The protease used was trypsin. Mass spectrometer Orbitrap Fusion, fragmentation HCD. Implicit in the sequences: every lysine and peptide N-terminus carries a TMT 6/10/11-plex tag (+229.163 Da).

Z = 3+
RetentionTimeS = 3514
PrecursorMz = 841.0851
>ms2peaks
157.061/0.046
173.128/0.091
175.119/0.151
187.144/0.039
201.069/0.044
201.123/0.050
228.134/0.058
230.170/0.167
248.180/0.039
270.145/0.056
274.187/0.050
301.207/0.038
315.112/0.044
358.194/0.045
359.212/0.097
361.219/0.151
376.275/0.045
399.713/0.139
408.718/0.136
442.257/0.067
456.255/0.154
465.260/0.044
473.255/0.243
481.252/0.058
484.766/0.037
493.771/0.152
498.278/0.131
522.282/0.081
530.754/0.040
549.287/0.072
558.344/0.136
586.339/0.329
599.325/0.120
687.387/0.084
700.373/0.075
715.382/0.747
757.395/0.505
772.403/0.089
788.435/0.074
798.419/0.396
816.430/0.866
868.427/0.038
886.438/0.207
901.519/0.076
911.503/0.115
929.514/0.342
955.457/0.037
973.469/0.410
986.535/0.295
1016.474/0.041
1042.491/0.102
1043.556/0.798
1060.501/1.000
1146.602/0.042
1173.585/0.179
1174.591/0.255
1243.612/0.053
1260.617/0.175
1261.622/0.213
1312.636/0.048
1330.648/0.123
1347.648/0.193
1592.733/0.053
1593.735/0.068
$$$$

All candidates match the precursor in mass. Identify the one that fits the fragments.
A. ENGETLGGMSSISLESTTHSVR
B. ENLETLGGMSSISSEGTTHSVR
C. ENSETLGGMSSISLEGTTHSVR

Option B. The b and y ions that match come to 8 for A, 25 for B and 10 for C.

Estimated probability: 0.99
Ions assigned: SI-CO internal 173.128, y1 175.119, SI internal 201.123, NL internal 228.134, tag ion 230.170, y2 274.187, b1 359.212, y3 361.219, b2 473.255, y4-NH3 481.252, y4 498.278, y10(2+) 530.754, a3 558.344, b3 586.339, y5 599.325, a4 687.387, y6 700.373, b4 715.382, y7 757.395, a5 788.435, b5-H2O 798.419, b5 816.430, y8-H2O 868.427, y8 886.438, a6 901.519, b6-H2O 911.503, b6 929.514, y9-H2O 955.457, y9 973.469, b7 986.535, y10-H2O 1042.491, b8 1043.556, y10 1060.501, a9 1146.602, y11 1173.585, b9 1174.591, b10-H2O 1243.612, y12 1260.617, b10 1261.622, b11-H2O 1330.648, y13 1347.648, y16 1592.733, y16+i 1593.735